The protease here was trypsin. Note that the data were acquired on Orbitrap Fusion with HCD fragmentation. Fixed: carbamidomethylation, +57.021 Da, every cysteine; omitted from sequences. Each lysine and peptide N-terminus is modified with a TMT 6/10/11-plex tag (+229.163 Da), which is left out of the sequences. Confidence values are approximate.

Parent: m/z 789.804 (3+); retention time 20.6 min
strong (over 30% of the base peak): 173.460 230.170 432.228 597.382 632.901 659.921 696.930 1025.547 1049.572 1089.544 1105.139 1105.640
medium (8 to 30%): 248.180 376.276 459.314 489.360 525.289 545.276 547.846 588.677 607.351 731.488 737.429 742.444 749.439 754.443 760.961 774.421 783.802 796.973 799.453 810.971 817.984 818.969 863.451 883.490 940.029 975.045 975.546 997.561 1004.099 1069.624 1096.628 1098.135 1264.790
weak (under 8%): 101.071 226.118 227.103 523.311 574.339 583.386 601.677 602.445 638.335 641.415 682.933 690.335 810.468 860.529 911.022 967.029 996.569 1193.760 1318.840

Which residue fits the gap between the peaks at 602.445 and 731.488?
A difference of 129.043 is observed; it matches glutamate (E), residue mass 129.043.

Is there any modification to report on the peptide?
No, nothing to report.

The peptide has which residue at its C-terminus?
K (lysine).

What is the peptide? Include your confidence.
MSEKDTKEEILK - 0.99

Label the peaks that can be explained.
- y(1), 376.276
- y(2), 489.360
- y(3), 602.445
- y(4), 731.488
- y(5), 860.529
- y(7), 1318.840
- y(7)(2+), 659.921
- y(11)(2+), 1004.099
- b(5), 1049.572
- b(5)(2+), 525.289
- b(7)(2+), 754.443
- b(8)(2+), 818.969
- b(9)(2+), 883.490
- b(10)(2+), 940.029
- b(11)(2+), 996.569
- precursor-H2O(3+), 783.802
- int SEK, 574.339
- intact tag, 230.170

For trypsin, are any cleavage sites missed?
It contains 2, located after K4 and K7.

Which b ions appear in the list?
b5, b7, b8, b9, b10 and b11.

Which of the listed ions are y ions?
y1, y2, y3, y4, y5, y7 and y11.